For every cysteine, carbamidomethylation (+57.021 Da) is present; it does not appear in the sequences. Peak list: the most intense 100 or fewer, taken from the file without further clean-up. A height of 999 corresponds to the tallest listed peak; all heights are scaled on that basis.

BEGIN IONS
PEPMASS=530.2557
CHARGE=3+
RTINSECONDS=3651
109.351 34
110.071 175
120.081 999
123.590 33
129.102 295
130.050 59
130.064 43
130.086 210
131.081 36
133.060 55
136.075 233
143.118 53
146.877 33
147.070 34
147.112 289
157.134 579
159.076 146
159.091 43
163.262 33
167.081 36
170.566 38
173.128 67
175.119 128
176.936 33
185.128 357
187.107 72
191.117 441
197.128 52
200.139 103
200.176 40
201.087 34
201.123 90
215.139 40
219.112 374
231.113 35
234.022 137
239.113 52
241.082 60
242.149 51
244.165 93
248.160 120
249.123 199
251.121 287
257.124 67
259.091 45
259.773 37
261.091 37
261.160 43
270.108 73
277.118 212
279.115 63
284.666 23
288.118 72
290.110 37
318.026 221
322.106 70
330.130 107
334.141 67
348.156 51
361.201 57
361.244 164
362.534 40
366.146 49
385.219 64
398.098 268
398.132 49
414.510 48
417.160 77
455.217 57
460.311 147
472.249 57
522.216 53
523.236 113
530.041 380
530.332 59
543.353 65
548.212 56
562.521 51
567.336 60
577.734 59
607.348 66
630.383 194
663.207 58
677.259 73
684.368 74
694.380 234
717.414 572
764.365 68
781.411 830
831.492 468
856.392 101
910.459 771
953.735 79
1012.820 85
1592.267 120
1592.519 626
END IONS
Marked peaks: 120.081 = imm F, 129.102 = y1-H2O, 130.086 = y1-NH3, 147.112 = y1, 248.160 = y2, 251.121 = a2, 270.108 = internal SAE-H2O, 279.115 = b2, 288.118 = internal SAE, 322.106 = internal SSM[Oxidation], 330.130 = internal AEE, 334.141 = internal SM[Oxidation]V, 361.244 = y3, 366.146 = b3, 417.160 = internal SAEE, 460.311 = y4, 543.353 = y5-CH4SO, 548.212 = b5-H2O, 607.348 = y5, 630.383 = y6-CH4SO, 677.259 = b6-H2O, 694.380 = y6, 717.414 = y7-CH4SO, 781.411 = y7
Peptide: MFSAEEISSM[Oxidation]VLTK (confident, 99%)
Mods: oxidation on M10; Molecular formula: C68H113N15O24S2; Mass error: -4.5 ppm; Intensity explained: 37%; Cleavages seen: 9 of 13; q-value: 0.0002; Measured neutral mass: 1587.745 Da

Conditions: This sample is of Schistosoma mansoni origin. Dissected worm fragments were sonicated, denatured with RapiGest, reduced, alkylated and trypsin-digested; 700 ng of peptides per run were separated over a 90 min gradient on a Q Exactive HF in positive mode with Top16 DDA. The sample: material: esophageal fragment of adult worm; time: adult, 45 days after mouse infection. Protein cleavage by trypsin. Acquisition instrument: Q Exactive HF.